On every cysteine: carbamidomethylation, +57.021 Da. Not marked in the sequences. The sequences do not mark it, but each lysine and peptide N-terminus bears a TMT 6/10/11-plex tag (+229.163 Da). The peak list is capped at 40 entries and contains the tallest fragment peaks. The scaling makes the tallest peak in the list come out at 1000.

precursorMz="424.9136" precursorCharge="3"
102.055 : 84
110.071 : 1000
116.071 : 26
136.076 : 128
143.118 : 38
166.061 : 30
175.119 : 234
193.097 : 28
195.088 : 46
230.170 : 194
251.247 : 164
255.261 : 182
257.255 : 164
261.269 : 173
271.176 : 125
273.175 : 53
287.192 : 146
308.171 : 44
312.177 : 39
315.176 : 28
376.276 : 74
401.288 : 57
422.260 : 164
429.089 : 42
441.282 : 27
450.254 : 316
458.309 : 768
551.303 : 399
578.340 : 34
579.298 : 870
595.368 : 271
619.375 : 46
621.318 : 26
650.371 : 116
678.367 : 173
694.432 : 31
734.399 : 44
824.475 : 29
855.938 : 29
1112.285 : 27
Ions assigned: [(175.119, "y1 +R"), (401.288, "y3 +II"), (458.309, "y4 +G"), (595.368, "y5 +H"), (694.432, "y6 +V"), (287.192, "b1 +G"), (450.254, "b2 +Y"), (579.298, "b3 +E"), (678.367, "b4 +V"), (271.176, "y2-NH3"), (441.282, "y4-NH3"), (578.340, "y5-NH3"), (422.260, "a2"), (551.303, "a3"), (650.371, "a4"), (195.088, "int. HG"), (308.171, "int. HGI"), (102.055, "imm(E)"), (110.071, "imm(H)"), (136.076, "imm(Y)"), (230.170, "tag ion")]
Interpretation: GYEVHGIIR
P(correct): 0.99
Mods: only the fixed ones; Elemental formula: C55[13C]4H94N15[15N]O15; Calculated monoisotopic mass: 1271.7189 Da; Bond coverage: 7 of 8; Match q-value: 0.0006; Measured neutral mass: 1271.719 Da; Stretches of unproven order: none

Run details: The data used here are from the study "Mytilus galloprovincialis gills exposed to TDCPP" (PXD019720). Material from Mytilus galloprovincialis was analysed. Experimental condition: run type: fraction series; material: gills; mixed conditions: control, solvent control (acetone) and TDCPP 10 µg/L at 7 and 28 days; extract: high pH reversed-phase peptide fraction; fraction: fraction 3. Proteolysis: trypsin. What were the spectra measured on? LTQ Orbitrap Elite.